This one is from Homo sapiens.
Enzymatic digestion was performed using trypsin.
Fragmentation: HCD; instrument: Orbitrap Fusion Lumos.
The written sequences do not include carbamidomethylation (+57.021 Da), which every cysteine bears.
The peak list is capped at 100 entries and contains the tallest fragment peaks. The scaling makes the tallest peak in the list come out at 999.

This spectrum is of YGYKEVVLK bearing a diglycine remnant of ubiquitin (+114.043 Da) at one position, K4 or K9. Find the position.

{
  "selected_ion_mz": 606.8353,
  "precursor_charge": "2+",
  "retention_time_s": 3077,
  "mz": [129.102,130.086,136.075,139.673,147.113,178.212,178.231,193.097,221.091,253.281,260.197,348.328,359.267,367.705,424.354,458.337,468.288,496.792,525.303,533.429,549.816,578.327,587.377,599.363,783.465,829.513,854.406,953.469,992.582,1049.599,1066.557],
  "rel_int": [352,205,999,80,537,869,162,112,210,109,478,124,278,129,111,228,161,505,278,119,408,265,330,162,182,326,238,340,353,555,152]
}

The assignment to K4 agrees with y1 at 147.113, y2 at 260.197 and b7 at 953.469, while the assignment to K9 does not. Modification site K4, peptide YGYK(+114.04)EVVLK.

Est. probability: 99%
Explained peaks: 129.102 y1-H2O, 130.086 y1-NH3, 136.075 Y immonium, 147.113 y1, 193.097 a2, 221.091 b2, 260.197 y2, 359.267 y3, 458.337 y4, 496.792 y7 2+, 525.303 y8 2+, 587.377 y5, 829.513 y6, 854.406 b6, 953.469 b7, 992.582 y7, 1049.599 y8, 1066.557 b8